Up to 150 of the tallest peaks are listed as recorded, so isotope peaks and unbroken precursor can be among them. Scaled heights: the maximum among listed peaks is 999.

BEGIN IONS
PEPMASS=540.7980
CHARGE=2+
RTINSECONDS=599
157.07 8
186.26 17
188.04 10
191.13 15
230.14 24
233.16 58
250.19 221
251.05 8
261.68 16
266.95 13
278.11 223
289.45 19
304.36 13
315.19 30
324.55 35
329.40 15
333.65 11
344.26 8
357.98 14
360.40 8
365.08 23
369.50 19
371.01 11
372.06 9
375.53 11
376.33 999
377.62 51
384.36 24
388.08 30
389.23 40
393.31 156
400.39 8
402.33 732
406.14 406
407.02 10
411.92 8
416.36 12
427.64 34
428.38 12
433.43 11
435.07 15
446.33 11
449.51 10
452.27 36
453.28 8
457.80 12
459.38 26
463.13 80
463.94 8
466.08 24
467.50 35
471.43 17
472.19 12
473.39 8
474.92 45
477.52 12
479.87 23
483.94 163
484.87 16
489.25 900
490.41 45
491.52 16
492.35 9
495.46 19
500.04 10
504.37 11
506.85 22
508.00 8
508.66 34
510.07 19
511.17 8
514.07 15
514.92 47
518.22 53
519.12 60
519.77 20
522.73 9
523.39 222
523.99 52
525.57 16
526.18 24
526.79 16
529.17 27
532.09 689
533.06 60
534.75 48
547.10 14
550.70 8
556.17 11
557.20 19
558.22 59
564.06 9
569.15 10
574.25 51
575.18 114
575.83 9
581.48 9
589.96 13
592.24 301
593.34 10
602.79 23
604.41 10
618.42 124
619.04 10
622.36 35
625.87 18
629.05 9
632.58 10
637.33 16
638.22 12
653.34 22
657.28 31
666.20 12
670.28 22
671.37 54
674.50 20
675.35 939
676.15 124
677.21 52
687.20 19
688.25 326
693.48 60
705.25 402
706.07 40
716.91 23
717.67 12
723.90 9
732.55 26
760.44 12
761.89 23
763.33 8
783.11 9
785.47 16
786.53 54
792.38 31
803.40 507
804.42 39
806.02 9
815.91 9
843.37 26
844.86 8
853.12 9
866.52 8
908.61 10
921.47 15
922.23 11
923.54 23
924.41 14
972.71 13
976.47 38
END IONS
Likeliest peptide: NYQGELK[+229.1629] [very high]
Formula: C45[13C]4H78N11[15N]O15
Share of listed intensity explained: 73%
Bond coverage: 6 of 6
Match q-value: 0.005
Source protein: Elongation factor G, mitochondrial (Gfm1, Q8K0D5)
Protein positions: 373-379
Species: Mus musculus
Precursor neutral mass: 1079.581 Da
Assigned peaks: 250.19 -> a2, 278.11 -> b2, 376.33 -> y1, 388.08 -> b3-18, 389.23 -> b3-17, 393.31 -> y5-18(2+), 402.33 -> y5(2+), 406.14 -> b3, 407.02 -> b3 13C, 463.13 -> b4, 463.94 -> b4 13C, 483.94 -> y6(2+), 489.25 -> y2, 490.41 -> y2 13C, 532.09 -> parent-18(2+), 574.25 -> b5-18, 575.18 -> b5-17, 592.24 -> b5, 593.34 -> b5 13C, 618.42 -> y3, 657.28 -> y4-18, 675.35 -> y4, 688.25 -> b6-17, 705.25 -> b6, 706.07 -> b6 13C, 803.40 -> y5, 804.42 -> y5 13C

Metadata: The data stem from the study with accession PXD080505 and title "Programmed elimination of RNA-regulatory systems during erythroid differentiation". Organisms in this study: Homo sapiens and Mus musculus. The protease here was trypsin. The experiment used CID for fragmentation. Low-resolution MS/MS; allow 0.5 m/z on fragment masses.